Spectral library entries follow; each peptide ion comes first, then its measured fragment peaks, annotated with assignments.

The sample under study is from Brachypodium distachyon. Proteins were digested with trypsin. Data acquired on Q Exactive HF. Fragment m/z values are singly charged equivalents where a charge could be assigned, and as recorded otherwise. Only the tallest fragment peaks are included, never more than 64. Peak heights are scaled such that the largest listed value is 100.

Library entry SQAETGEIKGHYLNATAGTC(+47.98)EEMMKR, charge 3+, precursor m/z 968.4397
110.071 11 imm(H)
129.102 17
136.076 6 imm(Y)
175.119 49 y1
181.061 19
188.103 6 a2
195.088 11 int. GH
198.086 6 b2-H2O
199.071 13 b2-NH3
201.087 5 int. AE
215.187 4
215.214 20
216.098 100 b2
252.109 7
270.108 5 b3-NH3
287.135 39 b3
302.135 4 int. AET
303.213 34 y2
333.169 4
358.152 6 int. GHY
388.182 5 a4
398.163 4 b4-H2O
399.149 6 b4-NH3
416.177 12 b4
434.254 51 y3
488.193 4
565.294 35 y4
601.277 4
637.304 4
694.337 42 y5
703.288 7 b7
708.358 4
765.370 5
800.380 4 b15(2+)
823.384 22 y6
839.376 4
842.402 5 b16-NH3(2+)
914.382 7
923.446 4
928.409 4
956.492 6
974.365 18 y7
1044.970 5
1075.418 7 y8
1086.510 6
1132.445 31 y9
1138.538 7 b11
1185.564 5
1199.583 5
1203.474 33 y10
1244.559 12 y22(2+)
1245.081 11
1304.526 20 y11
1306.505 4
1309.563 6
1344.592 19 y24(2+)
1345.114 15
1375.543 11 y12
1489.598 13 y13
1798.882 15
1983.013 8
2082.056 5
2387.073 17 y21
2599.143 5 y23-H2O
Confidence: 90%

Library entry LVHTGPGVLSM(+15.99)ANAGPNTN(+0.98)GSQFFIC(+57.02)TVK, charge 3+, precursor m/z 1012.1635
110.071 16 imm(H)
120.081 10 imm(F)
127.087 7
129.102 26 y1-H2O
130.086 11 y1-NH3
147.113 27 y1
175.119 6
184.108 7 int. PN-CO
186.087 9 int. AN
212.103 30 int. PN
215.138 8
216.098 9 int. NT
225.123 7
239.115 6 int. HT
246.181 9 y2
254.150 9 int. PGV
269.125 11 int. GPN
295.142 6 int. FF
300.156 11
313.150 14 int. PNT
347.230 17 y3
350.218 21 b3
353.218 6
370.173 7 int. GPNT
451.266 11 b4
491.189 8
507.260 67 y4
508.280 20 b5
620.344 31 y5
662.362 14 b7
682.851 7 b14(2+)
733.434 11 a8
761.430 46 b8
767.413 36 y6
789.862 7
828.373 6
863.401 7
874.521 41 b9
914.477 43 y7
1042.528 16 y8
1108.571 7 b11
1129.575 14 y9
1179.609 20 b12
1186.586 54 y10
1283.631 6 y11-H2O
1293.657 33 b13
1300.674 9
1301.624 97 y11
1303.609 14
1357.703 15
1364.703 42 b14
1366.696 7
1402.678 28 y12
1403.662 22
1421.725 45 b15
1423.713 6
1516.690 10 y13
1595.748 43 y14-H2O
1613.761 100 y14
1652.748 13
1652.769 18 y15-H2O
1670.756 12
1670.786 15 y15
2024.968 51
Confidence: 99%

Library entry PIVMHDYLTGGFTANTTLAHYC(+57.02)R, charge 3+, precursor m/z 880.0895
110.072 22 imm(H)
120.081 55 imm(F)
173.092 5 int. TA
175.120 12 y1
183.149 55 a2
211.144 59 b2
216.098 14 int. NT
231.114 5 int. VM
253.093 10 int. HD
269.106 8 int. MH
287.133 11 int. TAN
310.212 56 b3
335.146 18 y2
345.155 5
384.134 6 int. MHD
413.259 5 a4
441.254 9 b4
483.199 5 int. VMHD
498.214 49 y3
529.242 6 int. HDYL
550.313 7 a5
578.310 22 b5
635.272 98 y4
654.309 6 y11(2+)
693.341 26 b6
706.309 100 y5
743.325 6
759.350 7
819.391 58 y6
828.403 9 a7
856.406 26 b7
920.440 74 y7
969.486 37 b8
974.444 6
1003.479 5 y8-H2O
1021.491 33 y8
1022.481 26 y18-NH3(2+)
1052.520 8 b9-H2O
1053.506 5
1070.530 17 b9
1118.509 22 y9-NH3
1127.548 7 b10
1135.535 68 y9
1137.527 8
1165.029 7 y20(2+)
1184.577 52 b11
1186.562 5
1189.534 12 y10-NH3
1206.567 56 y10
1215.567 5
1303.649 7 a12
1307.618 28 y11
1331.642 22 b12
1414.665 20 b13-H2O
1432.685 12 b13
1503.717 6 b14
1568.715 17 y14
1669.748 7
1669.766 10 y15
1783.832 8
2060.937 11 y18
2197.994 22 y19
2621.229 13
2639.271 5
Confidence: 99%